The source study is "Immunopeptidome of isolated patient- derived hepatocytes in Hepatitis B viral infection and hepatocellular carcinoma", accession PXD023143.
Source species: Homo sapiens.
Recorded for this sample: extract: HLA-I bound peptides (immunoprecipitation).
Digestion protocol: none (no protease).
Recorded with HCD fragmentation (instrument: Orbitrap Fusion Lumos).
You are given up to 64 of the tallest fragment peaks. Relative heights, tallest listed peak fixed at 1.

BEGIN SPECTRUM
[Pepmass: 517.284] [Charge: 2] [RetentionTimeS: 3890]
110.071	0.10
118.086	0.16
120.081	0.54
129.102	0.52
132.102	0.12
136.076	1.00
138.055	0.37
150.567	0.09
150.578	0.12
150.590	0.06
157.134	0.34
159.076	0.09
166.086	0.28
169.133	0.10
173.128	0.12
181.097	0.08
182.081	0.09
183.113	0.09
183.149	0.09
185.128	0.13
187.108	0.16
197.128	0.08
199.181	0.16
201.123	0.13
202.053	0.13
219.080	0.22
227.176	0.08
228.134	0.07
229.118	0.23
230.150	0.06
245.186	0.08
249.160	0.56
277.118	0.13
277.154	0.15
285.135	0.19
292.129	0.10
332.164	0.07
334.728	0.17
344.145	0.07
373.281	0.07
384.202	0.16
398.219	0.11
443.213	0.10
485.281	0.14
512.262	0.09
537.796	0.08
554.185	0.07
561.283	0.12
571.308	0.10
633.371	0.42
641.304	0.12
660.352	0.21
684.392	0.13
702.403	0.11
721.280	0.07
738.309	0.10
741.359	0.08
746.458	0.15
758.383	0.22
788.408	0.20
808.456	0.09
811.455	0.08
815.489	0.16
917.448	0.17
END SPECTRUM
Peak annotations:
- 132.102: y1+
- 219.080: b2+
- 227.176: y2-H2O+
- 245.186: y2+
- 332.164: b3+
- 373.281: y3+
- 485.281: p-CH4SO++
- 684.392: y6-H2O+
- 702.403: y6+
- 815.489: y7+
Match: AM[Oxidation]LDDVKIL - 90%
PTMs: oxidation on M2
Calculated monoisotopic mass: 1032.5525 Da
Matched intensity: 11%
Bond coverage: 5 of 8
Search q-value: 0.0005
Measured neutral mass: 1032.553 Da
Stretches of unproven order: A1-M2, D4-V6
Looks chimeric with: YLFHVQEV [z=2] - y1+ 118.086, b2+ 277.154, b4+ 561.283, b5+ 660.352, y6+ 758.383, b6+ 788.408, b7+ 917.448